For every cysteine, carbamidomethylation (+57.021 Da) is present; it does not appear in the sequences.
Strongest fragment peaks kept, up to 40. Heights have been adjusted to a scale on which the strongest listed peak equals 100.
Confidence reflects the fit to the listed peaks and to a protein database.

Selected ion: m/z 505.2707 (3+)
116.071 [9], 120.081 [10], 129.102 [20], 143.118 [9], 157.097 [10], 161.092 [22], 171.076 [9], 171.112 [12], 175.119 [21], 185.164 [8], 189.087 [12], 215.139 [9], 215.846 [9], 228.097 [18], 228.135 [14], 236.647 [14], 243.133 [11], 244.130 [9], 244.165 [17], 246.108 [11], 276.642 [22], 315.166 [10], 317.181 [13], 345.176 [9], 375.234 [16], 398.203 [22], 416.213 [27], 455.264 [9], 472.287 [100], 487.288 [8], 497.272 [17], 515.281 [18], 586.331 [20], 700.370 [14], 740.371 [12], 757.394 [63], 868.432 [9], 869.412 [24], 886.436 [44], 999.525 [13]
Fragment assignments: 175.119 = y1 +R | 375.234 = y3 +SL | 472.287 = y4 +P | 236.647 = y4^2 | 586.331 = y5 +N | 700.370 = y6 +N | 886.436 = y8 +EG | 999.525 = y9 +I | 189.087 = b2 +TS | 246.108 = b3 +G | 345.176 = b4 +V | 416.213 = b5 +A | 515.281 = b6 +V | 455.264 = y4-NH3 | 228.135 = y4-NH3^2 | 740.371 = y7-NH3 | 868.432 = y8-H2O | 869.412 = y8-NH3 | 171.076 = b2-H2O | 228.097 = b3-H2O | 398.203 = b5-H2O | 497.272 = b6-H2O | 161.092 = a2 | 317.181 = a4 | 487.288 = a6 | 129.102 = internal GV-CO | 143.118 = internal VA-CO | 157.097 = internal GV | 171.112 = internal VA | 215.139 = internal IE-CO | 243.133 = internal IE | 244.130 = internal SGV | 315.166 = internal SGVA
Best candidate: TSGVAVIEGNNPSLR - 99%
Formula: C63H108N20O23
Observed mass: 1512.790 Da
Order not shown by the fragments: T1-S2, E8-G9, S13-L14

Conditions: Sample: Streptococcus mutans serotype C. Conditions of this sample: material: cytoplasmic membrane; medium: Terleckyj defined medium; genotype: srtA deletion. Cleavage enzyme: trypsin. The experiment used Q Exactive HF as its mass spectrometer.